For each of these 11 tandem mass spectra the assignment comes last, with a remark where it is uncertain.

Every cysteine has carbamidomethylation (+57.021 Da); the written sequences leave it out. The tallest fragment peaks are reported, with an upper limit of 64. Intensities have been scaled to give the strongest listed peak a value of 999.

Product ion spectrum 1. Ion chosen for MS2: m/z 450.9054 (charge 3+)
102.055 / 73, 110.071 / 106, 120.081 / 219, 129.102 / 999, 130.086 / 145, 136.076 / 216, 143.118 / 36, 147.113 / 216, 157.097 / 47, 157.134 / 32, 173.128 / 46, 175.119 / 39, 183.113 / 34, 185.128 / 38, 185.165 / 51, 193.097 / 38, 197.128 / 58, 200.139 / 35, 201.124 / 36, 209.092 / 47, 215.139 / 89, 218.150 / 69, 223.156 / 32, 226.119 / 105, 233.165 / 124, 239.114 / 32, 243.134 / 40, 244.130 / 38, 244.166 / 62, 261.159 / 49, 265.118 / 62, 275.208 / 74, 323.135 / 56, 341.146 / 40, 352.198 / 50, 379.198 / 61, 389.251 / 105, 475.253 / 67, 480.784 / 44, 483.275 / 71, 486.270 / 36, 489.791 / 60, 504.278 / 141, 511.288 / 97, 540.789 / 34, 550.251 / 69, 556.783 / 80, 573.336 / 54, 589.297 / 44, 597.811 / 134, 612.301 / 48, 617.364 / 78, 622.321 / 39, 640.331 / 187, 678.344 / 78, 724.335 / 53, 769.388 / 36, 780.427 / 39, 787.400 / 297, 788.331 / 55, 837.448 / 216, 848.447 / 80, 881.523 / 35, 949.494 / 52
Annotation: {"y1-H2O": 129.102, "y1-NH3": 130.086, "imm Y": 136.076, "y1": 147.113, "y4-NH3++": 244.130, "y2": 275.208, "y3": 389.251, "y8++": 483.275, "y4-H2O": 486.270, "y4": 504.278, "y9++": 540.789, "y10-NH3++": 589.297, "y10++": 597.811, "y5": 617.364, "y6": 780.427, "y7": 837.448}
First choice: (+42.01)-INDKGYIDNKK at M+1 (prob. 85%)
Mods: acetylation on the N-terminus
Elemental formula: C59H96N16O20
Cleavages seen: 10 of 10
Precursor neutral mass: 1349.694 Da (M+1 peak)
Order not fixed by the main ion series: none

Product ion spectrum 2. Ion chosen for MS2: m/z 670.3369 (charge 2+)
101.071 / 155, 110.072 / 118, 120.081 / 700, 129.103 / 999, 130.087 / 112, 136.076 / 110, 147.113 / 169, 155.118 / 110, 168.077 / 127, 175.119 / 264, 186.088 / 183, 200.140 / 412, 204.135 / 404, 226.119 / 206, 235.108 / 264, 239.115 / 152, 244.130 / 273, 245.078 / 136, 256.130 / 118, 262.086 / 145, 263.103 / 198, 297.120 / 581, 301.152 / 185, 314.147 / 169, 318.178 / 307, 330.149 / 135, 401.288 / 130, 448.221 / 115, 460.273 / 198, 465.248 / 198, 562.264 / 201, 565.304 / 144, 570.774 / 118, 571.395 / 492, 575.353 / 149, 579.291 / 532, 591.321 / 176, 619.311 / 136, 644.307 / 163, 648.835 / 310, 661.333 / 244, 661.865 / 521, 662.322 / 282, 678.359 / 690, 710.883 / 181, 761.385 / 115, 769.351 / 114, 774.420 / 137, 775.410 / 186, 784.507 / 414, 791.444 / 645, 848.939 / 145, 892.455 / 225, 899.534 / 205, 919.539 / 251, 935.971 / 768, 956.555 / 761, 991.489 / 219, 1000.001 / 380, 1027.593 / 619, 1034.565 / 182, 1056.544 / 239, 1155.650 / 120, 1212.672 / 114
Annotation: {"imm F": 120.081, "y1-H2O": 129.103, "y1-NH3": 130.087, "y1": 147.113, "y2": 204.135, "y3-NH3": 301.152, "y3": 318.178, "y4-NH3": 448.221, "y8++": 460.273, "y4": 465.248, "y5-NH3": 562.264, "y5": 579.291, "y10++": 591.321, "y6": 678.359, "y7-NH3": 774.420, "y7-NH3 isotope": 775.410, "y7": 791.444, "y8": 919.539, "y9": 1034.565}
First choice: (+42.01)-DFDKLVNFNGK at M+1 (prob. 99%)
Mods: acetylation on the N-terminus
Elemental formula: C61H91N15O19
Cleavages seen: 10 of 10
Precursor neutral mass: 1338.659 Da (M+1 peak)
Order not fixed by the main ion series: none

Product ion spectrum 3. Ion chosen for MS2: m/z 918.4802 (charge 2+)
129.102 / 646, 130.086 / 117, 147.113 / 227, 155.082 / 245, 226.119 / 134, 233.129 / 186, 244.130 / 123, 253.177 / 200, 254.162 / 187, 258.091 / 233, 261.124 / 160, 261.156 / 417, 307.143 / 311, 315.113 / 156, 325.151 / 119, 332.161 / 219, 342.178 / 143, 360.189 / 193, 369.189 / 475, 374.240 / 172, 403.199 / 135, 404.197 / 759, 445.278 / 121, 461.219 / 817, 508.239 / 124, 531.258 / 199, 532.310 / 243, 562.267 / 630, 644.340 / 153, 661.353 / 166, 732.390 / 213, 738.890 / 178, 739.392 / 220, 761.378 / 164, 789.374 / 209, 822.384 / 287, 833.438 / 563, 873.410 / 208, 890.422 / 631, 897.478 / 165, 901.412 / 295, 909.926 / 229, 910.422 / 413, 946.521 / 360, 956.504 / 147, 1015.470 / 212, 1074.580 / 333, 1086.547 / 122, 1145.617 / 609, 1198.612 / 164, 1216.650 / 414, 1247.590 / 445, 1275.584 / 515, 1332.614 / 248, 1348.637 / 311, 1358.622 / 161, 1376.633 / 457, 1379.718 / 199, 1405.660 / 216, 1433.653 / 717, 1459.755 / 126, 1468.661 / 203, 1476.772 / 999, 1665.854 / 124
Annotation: -
First choice: unknown
Precursor neutral mass: 1834.946 Da

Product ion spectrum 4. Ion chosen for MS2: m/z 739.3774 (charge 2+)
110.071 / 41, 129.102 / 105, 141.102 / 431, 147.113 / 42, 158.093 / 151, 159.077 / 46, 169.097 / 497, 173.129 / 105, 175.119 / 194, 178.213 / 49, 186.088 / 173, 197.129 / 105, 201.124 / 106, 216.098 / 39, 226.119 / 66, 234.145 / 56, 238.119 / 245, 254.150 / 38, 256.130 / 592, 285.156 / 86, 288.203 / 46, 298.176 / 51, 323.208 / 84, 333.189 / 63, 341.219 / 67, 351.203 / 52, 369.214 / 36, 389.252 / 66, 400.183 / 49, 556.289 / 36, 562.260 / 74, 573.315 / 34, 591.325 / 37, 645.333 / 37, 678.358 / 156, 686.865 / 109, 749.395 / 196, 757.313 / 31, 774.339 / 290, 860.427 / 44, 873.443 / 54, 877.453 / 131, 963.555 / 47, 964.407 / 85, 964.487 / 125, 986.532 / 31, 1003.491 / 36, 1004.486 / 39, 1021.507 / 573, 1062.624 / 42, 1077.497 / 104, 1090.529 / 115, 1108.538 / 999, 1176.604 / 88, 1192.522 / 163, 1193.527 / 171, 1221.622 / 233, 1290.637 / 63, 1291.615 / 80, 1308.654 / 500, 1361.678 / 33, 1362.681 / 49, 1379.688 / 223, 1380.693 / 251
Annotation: {"a2": 141.102, "y1-NH3": 158.093, "AS internal": 159.077, "b2": 169.097, "SL-CO internal": 173.129, "y1": 175.119, "SL internal": 201.124, "SQ internal": 216.098, "b3-H2O": 238.119, "b3": 256.130, "y2": 288.203, "a4": 341.219, "b4-H2O": 351.203, "b4": 369.214, "y3": 389.252, "y4-H2O": 573.315, "y4": 591.325, "y5": 678.358, "y6": 749.395, "y7-NH3": 860.427, "y7": 877.453, "y8": 964.487, "y9-H2O": 1003.491, "y9-NH3": 1004.486, "y9": 1021.507, "y10-H2O": 1090.529, "y10": 1108.538, "y11": 1221.622, "y12-H2O": 1290.637, "y12": 1308.654, "y13-H2O": 1361.678, "y13-H2O isotope": 1362.681, "y13": 1379.688, "y13 isotope": 1380.693}
First choice: PASLSGSQASW(+15.99)TLR at M+1 (prob. 99%)
Mods: oxidation on W11
Elemental formula: C63H101N19O22
Cleavages seen: 13 of 13
Precursor neutral mass: 1476.740 Da (M+1 peak)
Order not fixed by the main ion series: none

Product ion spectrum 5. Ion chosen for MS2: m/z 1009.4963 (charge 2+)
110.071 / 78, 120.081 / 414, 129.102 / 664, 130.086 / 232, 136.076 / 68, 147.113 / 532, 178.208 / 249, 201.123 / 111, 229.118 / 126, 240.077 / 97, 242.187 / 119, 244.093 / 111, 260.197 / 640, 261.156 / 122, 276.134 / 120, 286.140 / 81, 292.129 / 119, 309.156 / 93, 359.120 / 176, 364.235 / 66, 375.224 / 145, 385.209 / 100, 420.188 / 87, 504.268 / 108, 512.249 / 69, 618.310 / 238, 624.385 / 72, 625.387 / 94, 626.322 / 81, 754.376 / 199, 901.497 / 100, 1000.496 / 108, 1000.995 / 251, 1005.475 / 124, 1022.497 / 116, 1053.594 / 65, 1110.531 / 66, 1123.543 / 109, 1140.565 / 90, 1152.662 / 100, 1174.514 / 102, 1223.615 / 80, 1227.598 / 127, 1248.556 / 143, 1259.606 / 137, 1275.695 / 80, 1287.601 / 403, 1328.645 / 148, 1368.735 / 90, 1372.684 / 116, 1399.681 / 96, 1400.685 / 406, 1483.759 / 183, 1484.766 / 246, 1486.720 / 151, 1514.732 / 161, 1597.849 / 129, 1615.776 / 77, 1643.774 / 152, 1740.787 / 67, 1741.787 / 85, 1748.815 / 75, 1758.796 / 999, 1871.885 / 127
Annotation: -
First choice: unassigned
Precursor neutral mass: 2016.978 Da

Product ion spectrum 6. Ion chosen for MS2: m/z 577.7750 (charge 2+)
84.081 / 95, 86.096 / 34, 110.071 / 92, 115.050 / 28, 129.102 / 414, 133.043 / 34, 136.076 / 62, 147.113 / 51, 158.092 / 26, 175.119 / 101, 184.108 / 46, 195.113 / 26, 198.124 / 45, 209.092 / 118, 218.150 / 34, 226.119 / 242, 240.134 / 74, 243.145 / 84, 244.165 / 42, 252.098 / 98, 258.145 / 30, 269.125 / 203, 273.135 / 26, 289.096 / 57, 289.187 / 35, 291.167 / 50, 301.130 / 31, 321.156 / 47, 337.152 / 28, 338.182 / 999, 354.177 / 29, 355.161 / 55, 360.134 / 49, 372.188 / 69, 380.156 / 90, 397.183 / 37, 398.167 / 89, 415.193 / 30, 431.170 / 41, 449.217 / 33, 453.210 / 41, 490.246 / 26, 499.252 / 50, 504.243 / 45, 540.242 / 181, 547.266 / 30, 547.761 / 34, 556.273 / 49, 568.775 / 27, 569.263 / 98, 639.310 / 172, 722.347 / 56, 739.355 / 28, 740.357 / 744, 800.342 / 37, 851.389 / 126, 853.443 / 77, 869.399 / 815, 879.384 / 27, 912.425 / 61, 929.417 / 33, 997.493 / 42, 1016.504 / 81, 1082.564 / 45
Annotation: {"imm K-NH3": 84.081, "imm Y": 136.076, "y1-NH3": 158.092, "y1": 175.119, "a2": 258.145, "y2-NH3": 321.156, "y2": 338.182, "y3": 453.210, "y8-H2O++": 490.246, "y8++": 499.252, "y4": 540.242, "y5": 639.310, "y6-H2O": 722.347, "y6": 740.357, "y7-H2O": 851.389, "y7": 869.399, "y8": 997.493}
First choice: (+42.01)-N(+0.98)KETVSDYR (prob. 75%); alternatively (+42.01)-NKETVSDYR at M+1 (prob. 10%)
Deamidation and a 13C precursor both add about 1 Da.
Precursor neutral mass: 1153.535 Da

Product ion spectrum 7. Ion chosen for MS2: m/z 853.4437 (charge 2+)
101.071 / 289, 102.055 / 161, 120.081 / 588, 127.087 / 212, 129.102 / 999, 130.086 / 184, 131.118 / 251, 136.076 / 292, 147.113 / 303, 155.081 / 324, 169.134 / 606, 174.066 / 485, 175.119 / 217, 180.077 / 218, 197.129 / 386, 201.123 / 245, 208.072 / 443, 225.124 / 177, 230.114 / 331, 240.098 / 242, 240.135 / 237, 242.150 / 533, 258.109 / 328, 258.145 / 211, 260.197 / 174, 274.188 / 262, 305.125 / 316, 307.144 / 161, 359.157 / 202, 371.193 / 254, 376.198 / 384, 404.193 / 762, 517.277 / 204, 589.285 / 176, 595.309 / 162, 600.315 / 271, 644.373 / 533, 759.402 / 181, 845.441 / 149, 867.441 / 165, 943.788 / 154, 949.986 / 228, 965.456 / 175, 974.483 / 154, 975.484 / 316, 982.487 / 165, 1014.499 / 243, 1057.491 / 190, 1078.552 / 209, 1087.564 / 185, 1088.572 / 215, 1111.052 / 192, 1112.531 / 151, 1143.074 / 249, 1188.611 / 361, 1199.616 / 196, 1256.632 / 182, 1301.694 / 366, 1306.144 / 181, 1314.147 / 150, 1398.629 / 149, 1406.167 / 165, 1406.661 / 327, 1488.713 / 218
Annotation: -
First choice: no confident match
Precursor neutral mass: 1704.873 Da

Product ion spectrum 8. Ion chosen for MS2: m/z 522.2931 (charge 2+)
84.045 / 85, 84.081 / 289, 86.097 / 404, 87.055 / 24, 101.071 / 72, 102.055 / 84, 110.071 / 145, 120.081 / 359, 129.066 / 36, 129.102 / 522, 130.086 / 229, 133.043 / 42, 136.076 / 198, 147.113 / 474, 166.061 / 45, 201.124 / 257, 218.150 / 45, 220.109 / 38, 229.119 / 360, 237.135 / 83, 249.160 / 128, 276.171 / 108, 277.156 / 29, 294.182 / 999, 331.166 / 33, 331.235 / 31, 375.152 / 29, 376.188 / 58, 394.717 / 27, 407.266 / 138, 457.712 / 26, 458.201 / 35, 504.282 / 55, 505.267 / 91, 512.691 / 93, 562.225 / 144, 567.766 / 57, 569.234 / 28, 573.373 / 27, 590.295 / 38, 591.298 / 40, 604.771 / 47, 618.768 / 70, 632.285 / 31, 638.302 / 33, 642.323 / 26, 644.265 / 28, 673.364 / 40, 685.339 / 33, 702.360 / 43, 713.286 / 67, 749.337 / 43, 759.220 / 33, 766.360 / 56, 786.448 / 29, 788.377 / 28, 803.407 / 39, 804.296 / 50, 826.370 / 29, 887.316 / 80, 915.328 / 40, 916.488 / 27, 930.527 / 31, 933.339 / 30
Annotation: -
First choice: no reliable match
Precursor neutral mass: 1042.572 Da

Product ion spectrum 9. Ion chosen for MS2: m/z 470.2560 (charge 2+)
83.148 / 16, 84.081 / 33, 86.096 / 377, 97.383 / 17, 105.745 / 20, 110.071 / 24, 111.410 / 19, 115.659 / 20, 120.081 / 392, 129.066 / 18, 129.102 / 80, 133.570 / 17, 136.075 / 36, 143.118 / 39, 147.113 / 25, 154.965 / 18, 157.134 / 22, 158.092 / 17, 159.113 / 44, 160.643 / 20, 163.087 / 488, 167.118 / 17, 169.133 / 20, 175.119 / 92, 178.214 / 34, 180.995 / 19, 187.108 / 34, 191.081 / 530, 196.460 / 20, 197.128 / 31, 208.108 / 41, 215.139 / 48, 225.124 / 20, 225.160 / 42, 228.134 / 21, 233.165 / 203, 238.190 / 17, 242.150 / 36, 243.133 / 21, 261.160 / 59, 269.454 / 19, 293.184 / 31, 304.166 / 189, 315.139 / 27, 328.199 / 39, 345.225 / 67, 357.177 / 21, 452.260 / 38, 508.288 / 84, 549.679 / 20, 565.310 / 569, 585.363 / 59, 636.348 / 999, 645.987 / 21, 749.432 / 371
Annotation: {"imm L/I": 86.096, "imm F": 120.081, "AG internal": 129.066, "imm Y": 136.075, "y1-NH3": 158.092, "y1": 175.119, "LAG internal": 242.150, "y3-NH3": 328.199, "y3": 345.225, "y4": 508.288, "y5": 565.310, "y6": 636.348, "y7": 749.432}
First choice: (+42.01)-FLAGYVAR at M+1 (prob. 90%)
Mods: acetylation on the N-terminus
Elemental formula: C45H67N11O11
Cleavages seen: 6 of 7
Precursor neutral mass: 938.497 Da (M+1 peak)
Order not fixed by the main ion series: V6-A7

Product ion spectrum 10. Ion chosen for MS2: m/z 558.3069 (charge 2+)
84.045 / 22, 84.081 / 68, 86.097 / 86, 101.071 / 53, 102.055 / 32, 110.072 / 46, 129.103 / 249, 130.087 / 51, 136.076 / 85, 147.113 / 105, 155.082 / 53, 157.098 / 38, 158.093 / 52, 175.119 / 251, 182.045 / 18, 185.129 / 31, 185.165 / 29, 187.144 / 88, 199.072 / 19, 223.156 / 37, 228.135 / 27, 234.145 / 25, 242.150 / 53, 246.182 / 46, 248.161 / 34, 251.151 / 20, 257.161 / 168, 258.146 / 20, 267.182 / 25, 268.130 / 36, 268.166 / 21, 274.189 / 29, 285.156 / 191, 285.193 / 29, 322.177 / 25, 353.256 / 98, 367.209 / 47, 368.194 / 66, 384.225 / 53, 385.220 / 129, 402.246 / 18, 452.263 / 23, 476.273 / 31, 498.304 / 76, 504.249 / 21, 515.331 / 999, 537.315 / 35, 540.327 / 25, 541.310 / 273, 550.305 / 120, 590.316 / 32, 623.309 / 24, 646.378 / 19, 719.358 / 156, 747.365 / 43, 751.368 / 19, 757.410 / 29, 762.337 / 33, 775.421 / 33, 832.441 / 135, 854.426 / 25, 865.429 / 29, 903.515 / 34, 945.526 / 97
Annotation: -
First choice: unidentified
Precursor neutral mass: 1114.599 Da

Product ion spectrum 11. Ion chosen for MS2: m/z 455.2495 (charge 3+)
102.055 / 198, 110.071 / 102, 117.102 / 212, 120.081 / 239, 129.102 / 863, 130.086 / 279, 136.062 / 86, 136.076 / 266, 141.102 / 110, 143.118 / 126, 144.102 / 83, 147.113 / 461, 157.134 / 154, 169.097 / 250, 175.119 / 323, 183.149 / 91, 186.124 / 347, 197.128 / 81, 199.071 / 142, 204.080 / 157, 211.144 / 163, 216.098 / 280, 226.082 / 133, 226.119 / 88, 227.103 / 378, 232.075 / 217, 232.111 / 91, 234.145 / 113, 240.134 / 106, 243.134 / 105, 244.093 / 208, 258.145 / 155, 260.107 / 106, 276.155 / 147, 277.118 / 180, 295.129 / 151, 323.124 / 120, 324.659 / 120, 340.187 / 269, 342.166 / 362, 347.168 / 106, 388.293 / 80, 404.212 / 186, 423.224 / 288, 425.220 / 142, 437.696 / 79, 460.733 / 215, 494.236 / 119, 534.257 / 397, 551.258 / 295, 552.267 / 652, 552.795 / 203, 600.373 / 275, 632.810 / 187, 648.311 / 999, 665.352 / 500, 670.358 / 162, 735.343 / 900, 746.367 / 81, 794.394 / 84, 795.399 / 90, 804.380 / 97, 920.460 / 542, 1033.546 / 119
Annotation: {"imm E": 102.055, "imm F": 120.081, "y1-H2O": 129.102, "y1-NH3": 130.086, "y1": 147.113, "b2": 227.103, "y2-H2O": 258.145, "y2": 276.155, "b3": 340.187, "y3": 423.224, "y4-H2O": 534.257, "y4": 552.267, "y5": 665.352}
First choice: (+42.01)-PSLEKTLEFEK at M+1 (prob. 90%)
Mods: acetylation on the N-terminus
Elemental formula: C62H99N13O21
Cleavages seen: 7 of 10
Precursor neutral mass: 1362.727 Da (M+1 peak)
Order not fixed by the main ion series: P1-S2, E4-T6

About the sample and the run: The origin of the sample is Borreliella burgdorferi. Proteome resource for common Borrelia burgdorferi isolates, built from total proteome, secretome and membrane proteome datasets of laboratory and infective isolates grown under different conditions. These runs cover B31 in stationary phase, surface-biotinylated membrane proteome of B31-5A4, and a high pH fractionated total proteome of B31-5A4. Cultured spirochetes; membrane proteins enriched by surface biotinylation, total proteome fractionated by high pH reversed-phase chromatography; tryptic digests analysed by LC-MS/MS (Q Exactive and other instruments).